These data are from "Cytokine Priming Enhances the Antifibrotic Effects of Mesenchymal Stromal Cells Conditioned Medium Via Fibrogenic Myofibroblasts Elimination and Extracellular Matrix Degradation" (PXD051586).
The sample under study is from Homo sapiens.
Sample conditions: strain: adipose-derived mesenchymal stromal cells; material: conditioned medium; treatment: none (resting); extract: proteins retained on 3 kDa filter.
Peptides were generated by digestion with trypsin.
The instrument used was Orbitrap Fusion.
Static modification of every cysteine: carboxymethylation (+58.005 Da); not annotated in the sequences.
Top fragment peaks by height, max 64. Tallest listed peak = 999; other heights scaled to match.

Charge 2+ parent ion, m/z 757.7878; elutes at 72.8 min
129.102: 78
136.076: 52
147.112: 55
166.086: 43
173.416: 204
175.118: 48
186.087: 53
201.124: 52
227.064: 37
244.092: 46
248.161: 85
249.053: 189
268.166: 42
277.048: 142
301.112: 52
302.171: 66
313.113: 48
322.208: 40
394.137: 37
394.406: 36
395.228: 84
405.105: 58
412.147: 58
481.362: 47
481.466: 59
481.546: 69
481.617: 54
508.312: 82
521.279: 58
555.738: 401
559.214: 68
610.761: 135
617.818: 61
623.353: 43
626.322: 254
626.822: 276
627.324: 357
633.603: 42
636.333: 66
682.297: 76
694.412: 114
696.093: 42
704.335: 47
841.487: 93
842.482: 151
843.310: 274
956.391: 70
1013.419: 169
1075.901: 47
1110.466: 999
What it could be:
  DCQPGLCCAFQR, confident, 99%
Theoretical neutral mass: 1513.5636 Da | Explained intensity: 44% | Taxon: Homo sapiens | Neutral mass: 1513.561 Da
Fragment assignments:
175.118 y1
521.279 y4
682.297 y5
843.310 y6
956.391 y7
1013.419 y8
1110.466 y9
555.738 y9^2
277.048 b2
405.105 b3
249.053 a2
268.166 internal PGL